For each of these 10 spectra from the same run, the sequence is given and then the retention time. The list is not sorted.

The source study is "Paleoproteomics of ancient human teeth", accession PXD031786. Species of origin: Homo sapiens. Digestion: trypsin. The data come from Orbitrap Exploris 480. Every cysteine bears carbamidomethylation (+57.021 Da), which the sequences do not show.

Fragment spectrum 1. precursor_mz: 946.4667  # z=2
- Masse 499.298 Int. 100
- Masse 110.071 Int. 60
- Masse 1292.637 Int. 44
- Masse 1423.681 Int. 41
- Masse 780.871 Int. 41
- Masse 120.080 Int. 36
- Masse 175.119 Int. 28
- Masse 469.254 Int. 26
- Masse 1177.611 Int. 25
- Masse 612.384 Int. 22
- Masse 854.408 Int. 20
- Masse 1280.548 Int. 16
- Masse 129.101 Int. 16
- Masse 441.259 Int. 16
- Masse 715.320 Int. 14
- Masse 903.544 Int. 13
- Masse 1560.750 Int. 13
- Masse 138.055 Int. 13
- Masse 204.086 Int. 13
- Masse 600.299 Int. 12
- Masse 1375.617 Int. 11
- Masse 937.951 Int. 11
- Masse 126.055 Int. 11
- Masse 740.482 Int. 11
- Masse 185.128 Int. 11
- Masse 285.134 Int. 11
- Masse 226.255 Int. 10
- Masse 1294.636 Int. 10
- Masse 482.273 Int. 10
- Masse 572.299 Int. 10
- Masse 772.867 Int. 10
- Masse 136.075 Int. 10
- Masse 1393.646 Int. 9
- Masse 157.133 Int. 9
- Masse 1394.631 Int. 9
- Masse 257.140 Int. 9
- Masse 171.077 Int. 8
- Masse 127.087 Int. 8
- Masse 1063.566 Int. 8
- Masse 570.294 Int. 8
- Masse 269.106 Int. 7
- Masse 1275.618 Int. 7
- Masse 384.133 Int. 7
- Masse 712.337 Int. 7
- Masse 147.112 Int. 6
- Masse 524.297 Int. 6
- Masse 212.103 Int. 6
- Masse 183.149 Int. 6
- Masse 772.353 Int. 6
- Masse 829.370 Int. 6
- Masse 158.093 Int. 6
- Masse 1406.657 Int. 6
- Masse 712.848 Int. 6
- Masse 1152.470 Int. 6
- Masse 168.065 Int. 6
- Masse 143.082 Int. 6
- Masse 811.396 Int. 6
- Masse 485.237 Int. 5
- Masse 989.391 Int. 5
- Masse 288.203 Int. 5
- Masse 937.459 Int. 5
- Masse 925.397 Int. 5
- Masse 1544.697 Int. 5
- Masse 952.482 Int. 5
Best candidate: ALFHMDNCYKIPNIR (confidence 99%)
Fragment annotation: {"y4": 499.298, "imm(H)": 110.071, "y10": 1292.637, "y11": 1423.681, "y12 2+": 780.871, "imm(F)": 120.080, "y1": 175.119, "b4": 469.254, "y9": 1177.611, "y5": 612.384, "y13 2+": 854.408, "b10": 1280.548, "a4": 441.259, "b6": 715.320, "y7": 903.544, "y12": 1560.750, "b5": 600.299, "b11-H2O": 1375.617, "prec-NH3 2+": 937.951, "y6": 740.482, "b2": 185.128, "internal FH": 285.134, "y4-NH3": 482.273, "a5": 572.299, "imm(Y)": 136.075, "b11": 1393.646, "a2": 157.133, "internal FH-CO": 257.140, "y8": 1063.566, "internal HM": 269.106, "y10-NH3": 1275.618, "internal HMD": 384.133, "y11 2+": 712.337, "internal PN": 212.103, "y12-NH3 2+": 772.353, "b7": 829.370, "y1-NH3": 158.093, "y11-NH3": 1406.657, "b9": 1152.470, "b8": 989.391, "y2": 288.203, "prec-H2O 2+": 937.459}
Elution time: 23.4 minutes

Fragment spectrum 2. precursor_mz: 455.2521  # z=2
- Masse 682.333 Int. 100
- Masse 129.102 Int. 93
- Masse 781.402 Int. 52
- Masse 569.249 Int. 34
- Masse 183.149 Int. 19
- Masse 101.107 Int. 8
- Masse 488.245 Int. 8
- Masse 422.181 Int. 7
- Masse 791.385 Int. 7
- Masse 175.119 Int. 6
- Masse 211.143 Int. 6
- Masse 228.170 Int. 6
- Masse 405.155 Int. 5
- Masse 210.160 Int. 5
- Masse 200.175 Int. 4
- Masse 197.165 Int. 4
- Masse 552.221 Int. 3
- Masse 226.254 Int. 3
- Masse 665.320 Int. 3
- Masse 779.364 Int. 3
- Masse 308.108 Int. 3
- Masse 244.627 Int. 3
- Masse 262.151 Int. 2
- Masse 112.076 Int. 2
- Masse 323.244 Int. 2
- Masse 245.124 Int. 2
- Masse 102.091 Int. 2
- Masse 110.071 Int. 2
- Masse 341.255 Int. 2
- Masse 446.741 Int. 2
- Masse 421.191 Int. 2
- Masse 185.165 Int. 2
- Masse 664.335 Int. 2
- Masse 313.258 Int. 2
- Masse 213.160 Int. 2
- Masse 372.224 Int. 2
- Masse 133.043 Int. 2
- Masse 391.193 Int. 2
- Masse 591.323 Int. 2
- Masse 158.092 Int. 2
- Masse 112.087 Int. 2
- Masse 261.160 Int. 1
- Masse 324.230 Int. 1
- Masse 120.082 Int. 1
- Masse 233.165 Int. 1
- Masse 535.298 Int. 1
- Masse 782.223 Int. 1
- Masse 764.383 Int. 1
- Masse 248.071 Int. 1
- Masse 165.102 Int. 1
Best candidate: KVIFCSR (confidence 99%)
Fragment annotation: {"y5": 682.333, "y6": 781.402, "y4": 569.249, "a1": 101.107, "y3": 422.181, "y1": 175.119, "b2-NH3": 211.143, "b2": 228.170, "y3-NH3": 405.155, "b2-H2O": 210.160, "a2": 200.175, "y4-NH3": 552.221, "internal FC": 308.108, "y2": 262.151, "b3-H2O": 323.244, "y2-NH3": 245.124, "b3": 341.255, "prec-NH3 2+": 446.741, "internal IFC": 421.191, "internal VI-CO": 185.165, "a3": 313.258, "internal VI": 213.160, "imm(C(cam))": 133.043, "y1-NH3": 158.092, "imm(R-NH3)": 112.087, "internal IF": 261.160, "b3-NH3": 324.230, "imm(F)": 120.082, "internal IF-CO": 233.165, "internal CS": 248.071}
Elution time: 10.2 minutes

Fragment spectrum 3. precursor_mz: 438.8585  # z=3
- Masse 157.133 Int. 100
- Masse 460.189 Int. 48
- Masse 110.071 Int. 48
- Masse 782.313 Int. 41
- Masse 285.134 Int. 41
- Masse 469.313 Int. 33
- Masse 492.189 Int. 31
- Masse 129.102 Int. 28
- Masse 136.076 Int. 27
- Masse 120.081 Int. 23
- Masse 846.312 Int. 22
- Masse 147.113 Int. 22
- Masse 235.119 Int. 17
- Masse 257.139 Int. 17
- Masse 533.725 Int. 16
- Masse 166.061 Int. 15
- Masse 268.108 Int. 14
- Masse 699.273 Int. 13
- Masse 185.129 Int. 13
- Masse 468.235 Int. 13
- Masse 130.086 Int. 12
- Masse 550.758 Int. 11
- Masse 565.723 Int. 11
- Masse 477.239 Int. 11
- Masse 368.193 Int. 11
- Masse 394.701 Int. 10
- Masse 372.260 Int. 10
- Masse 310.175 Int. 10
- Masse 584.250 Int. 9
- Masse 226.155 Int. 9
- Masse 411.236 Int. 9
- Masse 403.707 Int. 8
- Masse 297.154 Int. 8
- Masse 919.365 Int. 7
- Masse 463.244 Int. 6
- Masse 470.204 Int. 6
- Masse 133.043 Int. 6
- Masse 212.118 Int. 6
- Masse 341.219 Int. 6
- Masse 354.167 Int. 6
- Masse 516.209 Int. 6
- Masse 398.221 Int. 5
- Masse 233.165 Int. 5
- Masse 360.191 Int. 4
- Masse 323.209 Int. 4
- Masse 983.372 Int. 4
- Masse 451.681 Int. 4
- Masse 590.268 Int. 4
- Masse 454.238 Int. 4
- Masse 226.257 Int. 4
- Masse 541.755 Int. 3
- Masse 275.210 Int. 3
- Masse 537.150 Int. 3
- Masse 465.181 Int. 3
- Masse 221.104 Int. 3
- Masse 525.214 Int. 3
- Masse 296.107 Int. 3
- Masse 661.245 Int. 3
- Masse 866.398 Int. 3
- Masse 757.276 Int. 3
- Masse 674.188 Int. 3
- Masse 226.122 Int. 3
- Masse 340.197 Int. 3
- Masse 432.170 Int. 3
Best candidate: ALFHM[Oxidation]DNCYK (confidence 99%)
Fragment annotation: {"a2": 157.133, "y7-CH4SO 2+": 460.189, "imm(H)": 110.071, "y6-CH4SO": 782.313, "internal FH": 285.134, "y7 2+": 492.189, "y1-H2O": 129.102, "imm(Y)": 136.076, "imm(F)": 120.081, "y6": 846.312, "y1": 147.113, "internal FH-CO": 257.139, "y8-CH4SO 2+": 533.725, "y5": 699.273, "b2": 185.129, "y1-NH3": 130.086, "y8 2+": 565.723, "y2": 310.175, "y4": 584.250, "y3": 470.204, "imm(C(cam))": 133.043, "internal LFH": 398.221, "y7": 983.372, "internal FHM[Oxidation]": 432.170}
Elution time: 12.9 minutes

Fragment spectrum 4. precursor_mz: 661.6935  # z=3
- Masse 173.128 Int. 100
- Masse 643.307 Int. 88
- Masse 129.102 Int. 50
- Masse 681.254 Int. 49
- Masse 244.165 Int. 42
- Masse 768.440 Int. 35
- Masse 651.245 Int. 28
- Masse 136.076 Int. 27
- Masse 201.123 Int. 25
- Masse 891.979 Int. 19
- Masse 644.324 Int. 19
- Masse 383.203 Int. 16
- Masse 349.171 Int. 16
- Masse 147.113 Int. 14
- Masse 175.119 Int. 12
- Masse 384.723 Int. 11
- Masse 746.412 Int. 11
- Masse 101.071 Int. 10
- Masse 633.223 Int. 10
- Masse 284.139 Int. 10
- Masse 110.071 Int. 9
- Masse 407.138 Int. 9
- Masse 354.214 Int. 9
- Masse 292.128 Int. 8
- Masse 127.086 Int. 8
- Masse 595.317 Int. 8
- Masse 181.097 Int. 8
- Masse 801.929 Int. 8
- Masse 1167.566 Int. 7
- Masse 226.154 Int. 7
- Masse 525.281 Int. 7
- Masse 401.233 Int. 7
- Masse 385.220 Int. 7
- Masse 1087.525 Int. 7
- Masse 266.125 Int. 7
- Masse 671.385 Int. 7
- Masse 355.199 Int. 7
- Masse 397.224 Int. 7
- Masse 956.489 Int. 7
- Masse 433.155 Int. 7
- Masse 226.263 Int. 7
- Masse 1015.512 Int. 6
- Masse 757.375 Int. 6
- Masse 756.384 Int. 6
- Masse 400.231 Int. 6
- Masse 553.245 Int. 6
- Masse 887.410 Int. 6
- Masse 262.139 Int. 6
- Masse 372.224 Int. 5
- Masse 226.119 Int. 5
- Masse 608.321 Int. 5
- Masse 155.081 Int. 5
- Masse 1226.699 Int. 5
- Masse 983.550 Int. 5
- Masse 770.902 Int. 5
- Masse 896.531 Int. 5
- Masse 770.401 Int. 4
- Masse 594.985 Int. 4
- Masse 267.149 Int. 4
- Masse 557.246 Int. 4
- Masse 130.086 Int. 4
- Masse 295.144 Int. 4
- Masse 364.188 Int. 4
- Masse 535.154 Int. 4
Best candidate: TVYQHQKAMKPWIQPK (confidence 99%)
Fragment annotation: {"a2": 173.128, "y1-H2O": 129.102, "y2": 244.165, "y6": 768.440, "imm(Y)": 136.076, "b2": 201.123, "y14 2+": 891.979, "y1": 147.113, "y6 2+": 384.723, "y12 2+": 746.412, "imm(Q)": 101.071, "internal PW": 284.139, "imm(H)": 110.071, "y3-H2O": 354.214, "internal YQ": 292.128, "y14 3+ M+1": 595.317, "y13-NH3 2+": 801.929, "y2-H2O": 226.154, "internal PWIQ": 525.281, "b9": 1087.525, "internal QH": 266.125, "y5": 671.385, "y3-NH3": 355.199, "internal PWI": 397.224, "b8": 956.489, "b6": 757.375, "y3": 372.224, "internal QP": 226.119, "b10 2+": 608.321, "y10": 1226.699, "y7": 896.531, "y14 3+": 594.985, "internal YQHQ": 557.246, "y1-NH3": 130.086, "b3": 364.188}
Elution time: 12.4 minutes

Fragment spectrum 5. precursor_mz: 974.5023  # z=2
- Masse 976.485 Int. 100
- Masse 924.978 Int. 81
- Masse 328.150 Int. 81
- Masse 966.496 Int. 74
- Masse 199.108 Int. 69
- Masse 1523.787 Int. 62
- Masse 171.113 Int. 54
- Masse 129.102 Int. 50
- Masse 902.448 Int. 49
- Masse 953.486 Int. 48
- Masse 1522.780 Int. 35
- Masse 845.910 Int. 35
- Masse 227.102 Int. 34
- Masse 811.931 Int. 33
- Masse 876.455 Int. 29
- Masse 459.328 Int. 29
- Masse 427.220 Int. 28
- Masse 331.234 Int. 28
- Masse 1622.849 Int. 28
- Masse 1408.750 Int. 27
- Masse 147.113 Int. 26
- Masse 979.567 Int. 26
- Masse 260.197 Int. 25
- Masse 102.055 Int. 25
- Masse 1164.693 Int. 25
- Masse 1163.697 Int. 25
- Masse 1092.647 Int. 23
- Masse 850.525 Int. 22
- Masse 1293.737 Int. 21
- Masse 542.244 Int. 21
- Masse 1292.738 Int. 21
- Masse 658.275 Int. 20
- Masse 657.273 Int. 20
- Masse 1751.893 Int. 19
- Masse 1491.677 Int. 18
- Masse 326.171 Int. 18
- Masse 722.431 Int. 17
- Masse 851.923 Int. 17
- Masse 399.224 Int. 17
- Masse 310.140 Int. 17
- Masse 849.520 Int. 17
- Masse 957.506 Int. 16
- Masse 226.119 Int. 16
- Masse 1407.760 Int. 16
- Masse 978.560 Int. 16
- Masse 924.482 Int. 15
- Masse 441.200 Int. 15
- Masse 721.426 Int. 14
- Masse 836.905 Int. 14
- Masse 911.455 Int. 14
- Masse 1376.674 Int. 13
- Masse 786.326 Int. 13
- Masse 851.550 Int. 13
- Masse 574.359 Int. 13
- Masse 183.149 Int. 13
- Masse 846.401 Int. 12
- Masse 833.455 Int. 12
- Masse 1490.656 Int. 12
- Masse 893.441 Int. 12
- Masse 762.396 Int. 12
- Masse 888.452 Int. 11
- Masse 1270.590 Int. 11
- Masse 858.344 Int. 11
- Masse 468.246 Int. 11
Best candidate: TPEVDDEALEKFDKALK (confidence 99%)
Fragment annotation: {"b3": 328.150, "b2": 199.108, "a2": 171.113, "y1-H2O": 129.102, "y4": 459.328, "b4": 427.220, "y3": 331.234, "y1": 147.113, "y2": 260.197, "imm(E)": 102.055, "b5": 542.244, "b6": 657.273, "internal PEV": 326.171, "a4": 399.224, "b3-H2O": 310.140, "y7": 849.520, "y8": 978.560, "internal PEVD": 441.200, "y6": 721.426, "y5": 574.359}
Elution time: 23.1 minutes

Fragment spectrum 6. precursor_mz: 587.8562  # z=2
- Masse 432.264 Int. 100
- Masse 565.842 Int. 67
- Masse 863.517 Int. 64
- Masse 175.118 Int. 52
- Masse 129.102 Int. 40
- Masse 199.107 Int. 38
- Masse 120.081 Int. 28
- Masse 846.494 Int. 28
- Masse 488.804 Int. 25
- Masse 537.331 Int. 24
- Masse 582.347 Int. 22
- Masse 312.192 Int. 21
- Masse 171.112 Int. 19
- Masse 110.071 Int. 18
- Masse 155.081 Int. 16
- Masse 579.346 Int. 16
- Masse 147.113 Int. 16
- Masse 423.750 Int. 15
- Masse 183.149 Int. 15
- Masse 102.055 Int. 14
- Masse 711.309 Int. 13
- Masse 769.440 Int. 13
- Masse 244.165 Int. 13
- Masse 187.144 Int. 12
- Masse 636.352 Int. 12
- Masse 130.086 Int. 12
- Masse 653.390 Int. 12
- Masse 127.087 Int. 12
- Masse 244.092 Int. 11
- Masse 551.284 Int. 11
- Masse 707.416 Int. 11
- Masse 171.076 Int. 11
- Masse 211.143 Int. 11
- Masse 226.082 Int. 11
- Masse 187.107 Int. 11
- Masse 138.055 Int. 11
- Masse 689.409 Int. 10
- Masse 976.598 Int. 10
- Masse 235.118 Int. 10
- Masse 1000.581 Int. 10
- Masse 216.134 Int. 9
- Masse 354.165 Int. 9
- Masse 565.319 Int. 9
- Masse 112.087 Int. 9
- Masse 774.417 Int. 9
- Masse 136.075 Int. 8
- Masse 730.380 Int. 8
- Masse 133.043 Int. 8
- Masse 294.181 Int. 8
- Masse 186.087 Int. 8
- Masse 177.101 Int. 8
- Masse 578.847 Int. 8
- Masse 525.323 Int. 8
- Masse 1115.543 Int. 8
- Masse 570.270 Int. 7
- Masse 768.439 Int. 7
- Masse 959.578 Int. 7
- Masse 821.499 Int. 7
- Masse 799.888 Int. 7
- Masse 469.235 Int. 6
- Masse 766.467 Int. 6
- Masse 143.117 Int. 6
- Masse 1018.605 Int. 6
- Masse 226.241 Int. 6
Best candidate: TPLPLAGPPRR (confidence 99%)
Fragment annotation: {"y8 2+": 432.264, "y8": 863.517, "y1": 175.118, "b2": 199.107, "y8-NH3": 846.494, "y9 2+": 488.804, "y10 2+": 537.331, "y5": 582.347, "b3": 312.192, "a2": 171.112, "internal GP": 155.081, "prec-NH3 2+": 579.346, "y8-NH3 2+": 423.750, "internal PL-CO": 183.149, "y6-NH3": 636.352, "y6": 653.390, "internal GP-CO": 127.087, "internal PL": 211.143, "y9": 976.598, "b10": 1000.581, "y5-NH3": 565.319, "imm(R-NH3)": 112.087, "b3-H2O": 294.181, "prec-H2O 2+": 578.847, "y4": 525.323, "y9-NH3": 959.578, "y7": 766.467}
Elution time: 15.1 minutes

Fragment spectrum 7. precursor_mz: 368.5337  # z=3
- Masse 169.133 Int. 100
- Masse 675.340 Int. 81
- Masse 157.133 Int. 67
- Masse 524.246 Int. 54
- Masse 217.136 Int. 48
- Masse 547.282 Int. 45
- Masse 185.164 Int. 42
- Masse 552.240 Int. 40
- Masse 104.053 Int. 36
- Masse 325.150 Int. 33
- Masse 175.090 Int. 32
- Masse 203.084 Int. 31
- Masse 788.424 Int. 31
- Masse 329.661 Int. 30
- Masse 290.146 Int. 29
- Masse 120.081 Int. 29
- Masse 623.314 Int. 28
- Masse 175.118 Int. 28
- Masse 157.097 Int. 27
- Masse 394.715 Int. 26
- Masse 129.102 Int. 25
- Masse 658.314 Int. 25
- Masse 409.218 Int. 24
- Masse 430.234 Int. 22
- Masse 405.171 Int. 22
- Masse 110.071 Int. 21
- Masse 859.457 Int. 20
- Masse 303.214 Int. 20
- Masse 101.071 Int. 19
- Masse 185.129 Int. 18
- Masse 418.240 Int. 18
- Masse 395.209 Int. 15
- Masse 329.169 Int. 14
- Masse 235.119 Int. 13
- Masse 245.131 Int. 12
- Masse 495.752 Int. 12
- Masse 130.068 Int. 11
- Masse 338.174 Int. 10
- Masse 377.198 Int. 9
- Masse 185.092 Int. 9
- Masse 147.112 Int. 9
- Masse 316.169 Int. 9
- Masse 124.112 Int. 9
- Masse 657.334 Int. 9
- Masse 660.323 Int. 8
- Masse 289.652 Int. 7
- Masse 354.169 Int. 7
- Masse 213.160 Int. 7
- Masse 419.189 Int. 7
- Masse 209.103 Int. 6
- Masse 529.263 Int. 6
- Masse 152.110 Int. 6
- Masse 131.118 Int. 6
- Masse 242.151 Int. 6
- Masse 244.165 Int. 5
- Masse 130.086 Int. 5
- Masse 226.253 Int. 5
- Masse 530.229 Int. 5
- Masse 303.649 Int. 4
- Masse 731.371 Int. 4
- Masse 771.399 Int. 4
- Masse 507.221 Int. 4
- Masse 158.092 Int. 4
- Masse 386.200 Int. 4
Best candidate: LMALQEDRK (confidence 99%)
Fragment annotation: {"y5": 675.340, "a2": 217.136, "y4": 547.282, "imm(M)": 104.053, "y6": 788.424, "y5-NH3 2+": 329.661, "y6 2+": 394.715, "y1-H2O": 129.102, "y5-NH3": 658.314, "y7 2+": 430.234, "y7": 859.457, "y2": 303.214, "imm(Q)": 101.071, "y3": 418.240, "y5-H2O 2+": 329.169, "b2": 245.131, "y8 2+": 495.752, "y5 2+": 338.174, "y1": 147.112, "b3": 316.169, "y5-H2O": 657.334, "y2 2+": 152.110, "y1-NH3": 130.086, "y6-NH3": 771.399, "y6-NH3 2+": 386.200}
Elution time: 11.4 minutes

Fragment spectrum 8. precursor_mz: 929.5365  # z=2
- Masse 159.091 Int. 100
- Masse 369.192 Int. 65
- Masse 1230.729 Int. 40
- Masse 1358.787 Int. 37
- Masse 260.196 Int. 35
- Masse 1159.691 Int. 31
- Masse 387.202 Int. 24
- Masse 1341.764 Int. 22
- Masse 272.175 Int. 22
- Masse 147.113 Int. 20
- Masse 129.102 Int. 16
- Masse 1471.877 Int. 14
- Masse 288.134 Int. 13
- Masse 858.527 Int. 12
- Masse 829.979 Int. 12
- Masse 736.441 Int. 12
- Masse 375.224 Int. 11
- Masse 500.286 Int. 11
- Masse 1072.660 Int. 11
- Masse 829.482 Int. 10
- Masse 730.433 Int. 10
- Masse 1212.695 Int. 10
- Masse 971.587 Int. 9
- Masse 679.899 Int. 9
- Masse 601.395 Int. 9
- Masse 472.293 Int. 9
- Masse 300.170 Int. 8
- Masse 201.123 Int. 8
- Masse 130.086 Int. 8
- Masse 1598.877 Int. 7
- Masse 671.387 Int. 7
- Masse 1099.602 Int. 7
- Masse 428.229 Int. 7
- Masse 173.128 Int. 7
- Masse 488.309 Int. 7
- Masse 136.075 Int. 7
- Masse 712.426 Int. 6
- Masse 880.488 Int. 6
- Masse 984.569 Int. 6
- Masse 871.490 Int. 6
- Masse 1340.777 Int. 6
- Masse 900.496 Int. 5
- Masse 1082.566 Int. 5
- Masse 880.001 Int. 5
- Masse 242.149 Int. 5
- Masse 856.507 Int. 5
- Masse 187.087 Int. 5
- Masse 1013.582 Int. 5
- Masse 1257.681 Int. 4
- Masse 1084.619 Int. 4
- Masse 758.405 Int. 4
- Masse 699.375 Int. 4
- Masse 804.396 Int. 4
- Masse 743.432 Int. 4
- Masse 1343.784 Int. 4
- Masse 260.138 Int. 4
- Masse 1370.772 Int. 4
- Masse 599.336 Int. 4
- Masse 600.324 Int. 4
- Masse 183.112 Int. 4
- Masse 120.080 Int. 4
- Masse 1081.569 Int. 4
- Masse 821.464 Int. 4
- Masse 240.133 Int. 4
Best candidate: VTWIQASTLKELLDLK (confidence 99%)
Fragment annotation: {"imm(W)": 159.091, "b3-H2O": 369.192, "y11": 1230.729, "y12": 1358.787, "y2": 260.196, "y10": 1159.691, "b3": 387.202, "y12-NH3": 1341.764, "internal WI-CO": 272.175, "y1": 147.113, "y1-H2O": 129.102, "y13": 1471.877, "internal TW": 288.134, "y7": 858.527, "y14 2+ M+1": 829.979, "y13 2+": 736.441, "y3": 375.224, "b4": 500.286, "y9": 1072.660, "y14 2+": 829.482, "y6": 730.433, "y12 2+": 679.899, "y5": 601.395, "a4": 472.293, "internal WI": 300.170, "b2": 201.123, "y1-NH3": 130.086, "b14": 1598.877, "y12-NH3 2+": 671.387, "internal WIQ": 428.229, "a2": 173.128, "y4": 488.309, "y6-H2O": 712.426, "y15-NH3 2+": 871.490, "y12-H2O": 1340.777, "y15 2+": 880.001, "internal IQ": 242.149, "b11": 1257.681, "b6": 699.375, "internal TW-CO": 260.138, "b12": 1370.772, "b2-H2O": 183.112}
Elution time: 30.2 minutes

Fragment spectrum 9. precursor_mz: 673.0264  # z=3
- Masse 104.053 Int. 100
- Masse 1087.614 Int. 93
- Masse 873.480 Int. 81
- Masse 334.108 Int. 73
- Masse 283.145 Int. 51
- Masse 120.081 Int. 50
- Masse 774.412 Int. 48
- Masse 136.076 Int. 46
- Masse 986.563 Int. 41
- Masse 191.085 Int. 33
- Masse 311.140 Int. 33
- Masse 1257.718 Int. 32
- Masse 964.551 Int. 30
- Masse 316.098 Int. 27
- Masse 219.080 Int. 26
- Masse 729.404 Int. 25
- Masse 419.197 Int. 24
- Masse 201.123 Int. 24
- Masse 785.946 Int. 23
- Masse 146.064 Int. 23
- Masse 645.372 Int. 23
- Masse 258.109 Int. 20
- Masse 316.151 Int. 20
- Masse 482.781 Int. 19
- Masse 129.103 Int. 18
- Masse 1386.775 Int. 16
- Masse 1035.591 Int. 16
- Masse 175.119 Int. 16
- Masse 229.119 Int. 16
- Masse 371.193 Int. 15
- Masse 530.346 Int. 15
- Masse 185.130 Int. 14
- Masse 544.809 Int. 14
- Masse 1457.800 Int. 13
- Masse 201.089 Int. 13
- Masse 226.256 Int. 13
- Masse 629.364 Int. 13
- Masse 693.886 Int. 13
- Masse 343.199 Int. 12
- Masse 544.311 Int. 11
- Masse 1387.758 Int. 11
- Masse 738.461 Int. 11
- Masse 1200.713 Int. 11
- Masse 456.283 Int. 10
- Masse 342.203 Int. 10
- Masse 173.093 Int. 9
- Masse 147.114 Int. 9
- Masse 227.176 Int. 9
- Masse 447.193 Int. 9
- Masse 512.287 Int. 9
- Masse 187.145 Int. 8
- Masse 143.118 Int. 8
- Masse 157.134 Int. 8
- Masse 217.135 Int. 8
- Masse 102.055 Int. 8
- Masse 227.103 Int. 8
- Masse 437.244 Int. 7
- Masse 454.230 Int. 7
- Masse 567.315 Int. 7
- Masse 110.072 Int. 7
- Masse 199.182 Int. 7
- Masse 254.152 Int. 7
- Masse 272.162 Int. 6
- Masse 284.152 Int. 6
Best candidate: MSDILAEGITIVEDINKR (confidence 99%)
Fragment annotation: {"imm(M)": 104.053, "y9": 1087.614, "y7": 873.480, "b3": 334.108, "y6": 774.412, "y8": 986.563, "a2": 191.085, "y11": 1257.718, "b3-H2O": 316.098, "b2": 219.080, "y13 2+": 729.404, "a4": 419.197, "internal DI-CO": 201.123, "y14 2+": 785.946, "y5": 645.372, "internal AEG": 258.109, "internal SDI": 316.151, "y12": 1386.775, "y1": 175.119, "internal DI": 229.119, "internal LAEG": 371.193, "y4": 530.346, "internal LA": 185.130, "y9 2+ M+1": 544.809, "y13": 1457.800, "internal AE": 201.089, "y11 2+": 629.364, "y12 2+": 693.886, "y9 2+": 544.311, "internal DIL": 342.203, "internal AE-CO": 173.093, "internal IL": 227.176, "b4": 447.193, "internal LA-CO": 157.134, "imm(E)": 102.055, "y7 2+": 437.244, "internal IL-CO": 199.182, "internal GIT-H2O": 254.152, "internal GIT": 272.162}
Elution time: 31.0 minutes

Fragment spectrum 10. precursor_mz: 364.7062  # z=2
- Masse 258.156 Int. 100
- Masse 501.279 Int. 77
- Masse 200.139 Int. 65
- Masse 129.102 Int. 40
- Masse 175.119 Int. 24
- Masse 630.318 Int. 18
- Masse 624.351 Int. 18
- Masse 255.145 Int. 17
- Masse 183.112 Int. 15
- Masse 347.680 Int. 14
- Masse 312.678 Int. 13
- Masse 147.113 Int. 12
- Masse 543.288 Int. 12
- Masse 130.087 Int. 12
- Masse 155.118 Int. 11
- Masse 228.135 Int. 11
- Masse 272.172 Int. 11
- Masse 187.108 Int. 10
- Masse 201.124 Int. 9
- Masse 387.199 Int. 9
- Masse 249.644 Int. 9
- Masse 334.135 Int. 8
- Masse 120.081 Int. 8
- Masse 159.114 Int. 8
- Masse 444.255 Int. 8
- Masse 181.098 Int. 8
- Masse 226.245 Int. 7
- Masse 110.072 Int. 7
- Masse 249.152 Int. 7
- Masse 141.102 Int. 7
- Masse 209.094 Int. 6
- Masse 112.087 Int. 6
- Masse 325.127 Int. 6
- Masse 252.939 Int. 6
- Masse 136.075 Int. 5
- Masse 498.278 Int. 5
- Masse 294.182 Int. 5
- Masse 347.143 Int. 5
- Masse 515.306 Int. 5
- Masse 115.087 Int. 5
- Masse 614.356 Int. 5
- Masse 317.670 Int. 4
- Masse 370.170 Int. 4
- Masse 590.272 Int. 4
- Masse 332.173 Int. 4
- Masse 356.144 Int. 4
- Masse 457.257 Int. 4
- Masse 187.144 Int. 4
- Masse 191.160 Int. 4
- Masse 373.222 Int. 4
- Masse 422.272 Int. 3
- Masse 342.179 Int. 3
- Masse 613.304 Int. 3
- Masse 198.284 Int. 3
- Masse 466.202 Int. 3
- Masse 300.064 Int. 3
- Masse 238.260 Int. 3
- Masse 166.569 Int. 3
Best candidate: NLGATPR (confidence 99%)
Fragment annotation: {"y5": 501.279, "a2": 200.139, "y1": 175.119, "y2-NH3": 255.145, "b2": 228.135, "y2": 272.172, "y4": 444.255, "imm(R-NH3)": 112.087, "y6": 614.356, "y3": 373.222}
Elution time: 8.4 minutes